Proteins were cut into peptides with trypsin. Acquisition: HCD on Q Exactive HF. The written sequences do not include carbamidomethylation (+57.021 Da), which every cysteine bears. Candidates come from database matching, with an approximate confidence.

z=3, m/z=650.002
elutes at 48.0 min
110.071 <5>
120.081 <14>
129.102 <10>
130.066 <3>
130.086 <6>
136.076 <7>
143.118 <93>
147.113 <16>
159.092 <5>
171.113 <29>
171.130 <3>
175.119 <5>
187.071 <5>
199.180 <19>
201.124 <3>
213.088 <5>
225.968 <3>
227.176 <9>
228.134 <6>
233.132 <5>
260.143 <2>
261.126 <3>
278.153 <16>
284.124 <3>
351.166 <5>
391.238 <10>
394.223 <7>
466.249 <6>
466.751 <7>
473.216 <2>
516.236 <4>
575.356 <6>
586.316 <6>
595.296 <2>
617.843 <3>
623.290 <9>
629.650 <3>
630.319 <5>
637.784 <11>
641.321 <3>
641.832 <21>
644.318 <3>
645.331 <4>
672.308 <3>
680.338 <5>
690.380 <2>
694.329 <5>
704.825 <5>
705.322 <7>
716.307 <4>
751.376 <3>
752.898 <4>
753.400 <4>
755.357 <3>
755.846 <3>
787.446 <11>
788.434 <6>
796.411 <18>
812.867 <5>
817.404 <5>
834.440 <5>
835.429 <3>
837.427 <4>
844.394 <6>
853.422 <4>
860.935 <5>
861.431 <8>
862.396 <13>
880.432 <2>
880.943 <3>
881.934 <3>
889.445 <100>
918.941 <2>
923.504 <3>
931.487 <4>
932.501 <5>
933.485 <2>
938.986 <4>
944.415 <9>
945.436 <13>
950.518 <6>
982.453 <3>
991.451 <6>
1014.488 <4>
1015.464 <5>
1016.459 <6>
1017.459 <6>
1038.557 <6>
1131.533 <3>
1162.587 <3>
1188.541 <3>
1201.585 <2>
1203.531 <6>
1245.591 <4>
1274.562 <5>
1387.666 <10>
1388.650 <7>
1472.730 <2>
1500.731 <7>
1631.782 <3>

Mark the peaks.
[(147.113, "y1"), (278.153, "y2"), (391.238, "y3"), (575.356, "y5"), (690.380, "y6"), (787.446, "y7"), (394.223, "y7²⁺"), (752.898, "y13²⁺"), (796.411, "y14²⁺"), (860.935, "y15²⁺"), (889.445, "y16²⁺"), (938.986, "y17²⁺"), (171.113, "b2"), (228.134, "b3"), (1014.488, "b10"), (129.102, "y1-H2O"), (130.086, "y1-NH3"), (260.143, "y2-H2O"), (261.126, "y2-NH3"), (880.432, "y16-H2O²⁺"), (143.118, "a2"), (644.318, "p-NH3³⁺"), (187.071, "internal GE"), (199.180, "internal II-CO"), (213.088, "internal PD"), (227.176, "internal II"), (284.124, "internal PDA"), (120.081, "imm. F"), (753.400, "y13²⁺ iso1"), (861.431, "y15²⁺ iso1")]

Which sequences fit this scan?
AVGESAVRDEFPDAIIMK - 0.99

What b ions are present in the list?
b2, b3 and b10.

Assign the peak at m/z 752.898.
At m/z 752.898 the ion is y13²⁺, which denotes the last 13 residues (AVRDEFPDAIIMK), charge 2+.

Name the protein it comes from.
NADH dehydrogenase [ubiquinone] 1 alpha subcomplex subunit 9, mitochondrial (SMAX5B_017795, A0A2U9BY86), residues 188 to 205; it is shared, with other genes numbering 1.

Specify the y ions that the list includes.
y1, y2, y3, y5, y6, y7, y13, y14, y15, y16 and y17.